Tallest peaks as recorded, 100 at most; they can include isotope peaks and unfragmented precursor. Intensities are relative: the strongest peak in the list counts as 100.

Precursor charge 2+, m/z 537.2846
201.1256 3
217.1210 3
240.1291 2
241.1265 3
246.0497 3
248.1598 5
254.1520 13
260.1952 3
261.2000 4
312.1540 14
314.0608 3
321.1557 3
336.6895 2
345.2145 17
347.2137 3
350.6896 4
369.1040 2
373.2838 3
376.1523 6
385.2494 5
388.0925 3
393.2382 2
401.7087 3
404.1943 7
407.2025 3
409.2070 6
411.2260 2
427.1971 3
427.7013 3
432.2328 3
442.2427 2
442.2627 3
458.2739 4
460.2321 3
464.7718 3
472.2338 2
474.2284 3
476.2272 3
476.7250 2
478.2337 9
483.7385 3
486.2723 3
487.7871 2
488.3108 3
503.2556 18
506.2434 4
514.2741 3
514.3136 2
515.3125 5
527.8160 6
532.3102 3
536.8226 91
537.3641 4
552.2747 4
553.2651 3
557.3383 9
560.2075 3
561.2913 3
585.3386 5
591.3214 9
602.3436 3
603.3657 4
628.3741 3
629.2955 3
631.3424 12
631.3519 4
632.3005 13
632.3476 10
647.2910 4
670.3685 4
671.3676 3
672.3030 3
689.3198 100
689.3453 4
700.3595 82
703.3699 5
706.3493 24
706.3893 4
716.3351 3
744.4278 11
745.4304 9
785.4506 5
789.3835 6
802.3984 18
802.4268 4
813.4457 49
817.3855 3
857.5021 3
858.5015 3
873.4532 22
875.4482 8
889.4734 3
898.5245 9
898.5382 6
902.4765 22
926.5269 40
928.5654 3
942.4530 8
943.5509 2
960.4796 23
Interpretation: LSALGEVNDR
Match confidence: high, 99%
Close rivals: none close
Mods: none
Chemical formula: C44H76N14O17
Theoretical neutral mass: 1072.5513 Da
Error: +3.1 ppm
Explained intensity: 27%
Cleavages seen: 7 of 9
Protein match: Two-component response regulator (CCNA_02845, A0A0H3CD88)
Position in protein: 78-87
Species: Caulobacter vibrioides
Measured neutral mass: 1072.555 Da
Specificity: one end was not made by the enzyme
Residues the ladder does not order: N8-R10
Ion assignments: 201.1256 b2, 254.1520 b3-H2O, 385.2494 b4, 401.7087 y7(2+), 404.1943 y3, 442.2627 b5, 472.2338 y9-NH3(2+), 503.2556 y4, 632.3005 y5, 670.3685 b7, 671.3676 b7 iso1, 672.3030 y6-NH3, 689.3198 y6, 802.3984 y7, 873.4532 y8, 942.4530 y9-H2O, 960.4796 y9

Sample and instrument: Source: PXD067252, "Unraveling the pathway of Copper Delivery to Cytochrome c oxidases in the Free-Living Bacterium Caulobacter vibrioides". This sample is of Caulobacter vibrioides NA1000 origin. Recorded for this sample: strain: NA1000; material: whole cells. The peptides result from digestion with trypsin. The instrument was timsTOF Pro.